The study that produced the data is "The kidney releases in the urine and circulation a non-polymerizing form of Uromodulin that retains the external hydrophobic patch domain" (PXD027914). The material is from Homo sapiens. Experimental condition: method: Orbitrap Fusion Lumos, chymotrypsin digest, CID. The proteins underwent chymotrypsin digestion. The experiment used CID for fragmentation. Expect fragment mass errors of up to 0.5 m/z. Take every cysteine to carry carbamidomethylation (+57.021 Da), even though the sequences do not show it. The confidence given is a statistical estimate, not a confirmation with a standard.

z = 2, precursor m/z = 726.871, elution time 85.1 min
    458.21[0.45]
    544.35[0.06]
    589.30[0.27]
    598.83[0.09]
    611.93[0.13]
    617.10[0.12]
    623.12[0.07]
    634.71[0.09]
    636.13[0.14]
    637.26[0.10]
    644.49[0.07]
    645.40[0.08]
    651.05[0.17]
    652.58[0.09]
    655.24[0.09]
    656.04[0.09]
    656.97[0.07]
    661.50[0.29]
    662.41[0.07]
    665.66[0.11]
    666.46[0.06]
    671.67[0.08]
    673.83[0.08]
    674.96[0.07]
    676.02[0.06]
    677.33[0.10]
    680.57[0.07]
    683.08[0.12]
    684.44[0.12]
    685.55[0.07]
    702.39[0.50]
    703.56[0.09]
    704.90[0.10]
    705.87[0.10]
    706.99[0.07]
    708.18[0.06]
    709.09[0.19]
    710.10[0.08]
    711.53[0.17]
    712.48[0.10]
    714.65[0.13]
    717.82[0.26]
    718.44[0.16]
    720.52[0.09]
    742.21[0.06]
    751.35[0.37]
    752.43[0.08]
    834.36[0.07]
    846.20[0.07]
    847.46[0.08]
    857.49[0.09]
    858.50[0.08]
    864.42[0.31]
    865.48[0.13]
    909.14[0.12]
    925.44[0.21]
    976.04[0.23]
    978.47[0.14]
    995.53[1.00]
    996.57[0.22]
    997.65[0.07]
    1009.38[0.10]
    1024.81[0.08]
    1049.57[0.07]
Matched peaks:
589.30	y6
702.39	y7 +L
995.53	y10 +PPV
458.21	b4
751.35	b7 +PPV
864.42	b8 +L
978.47	b9 +N
1049.57	b10 +A
847.46	b8-NH3
717.82	precursor-H2O++
703.56	y7 13C
752.43	b7 13C
865.48	b8 13C
996.57	y10 13C
Call: VDDQPPVLNANTGL (confidence 90%)
Modified residues: none; Molecular formula: C62H101N17O23; Theoretical neutral mass: 1451.7256 Da; Explained intensity: 43%; Backbone bonds with an ion: 5 of 13; Species: Homo sapiens; Cleavage: one end was not made by the enzyme